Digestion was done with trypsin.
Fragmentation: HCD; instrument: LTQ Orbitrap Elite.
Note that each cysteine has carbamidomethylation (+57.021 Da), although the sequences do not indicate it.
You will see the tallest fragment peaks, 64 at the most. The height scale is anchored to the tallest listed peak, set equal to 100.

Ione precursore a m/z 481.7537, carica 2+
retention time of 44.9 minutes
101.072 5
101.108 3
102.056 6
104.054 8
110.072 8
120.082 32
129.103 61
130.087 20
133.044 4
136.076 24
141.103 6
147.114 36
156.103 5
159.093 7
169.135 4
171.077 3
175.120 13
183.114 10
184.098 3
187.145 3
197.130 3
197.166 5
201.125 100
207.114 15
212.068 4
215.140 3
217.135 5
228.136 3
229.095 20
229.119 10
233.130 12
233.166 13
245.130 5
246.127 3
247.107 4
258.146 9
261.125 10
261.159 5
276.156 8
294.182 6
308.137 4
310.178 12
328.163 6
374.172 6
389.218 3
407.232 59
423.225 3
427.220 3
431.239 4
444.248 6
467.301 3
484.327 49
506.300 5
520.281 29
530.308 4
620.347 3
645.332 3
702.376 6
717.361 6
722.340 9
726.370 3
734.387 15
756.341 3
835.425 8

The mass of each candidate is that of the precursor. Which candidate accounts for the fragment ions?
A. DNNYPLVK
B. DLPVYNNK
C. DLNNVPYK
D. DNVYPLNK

Option: C; peptide: DLNNVPYK. Ion matches (b and y): 1 for A, 4 for B, 7 for C and 2 for D.

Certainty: 0.99
Fragment matches:
147.11 y1
310.18 y2
407.23 y3
506.30 y4
620.35 y5
734.39 y6
229.12 b2
129.10 y1-18
130.09 y1-17
389.22 y3-18
717.36 y6-17
201.13 a2
328.16 int NNV
101.11 imm K
136.08 imm Y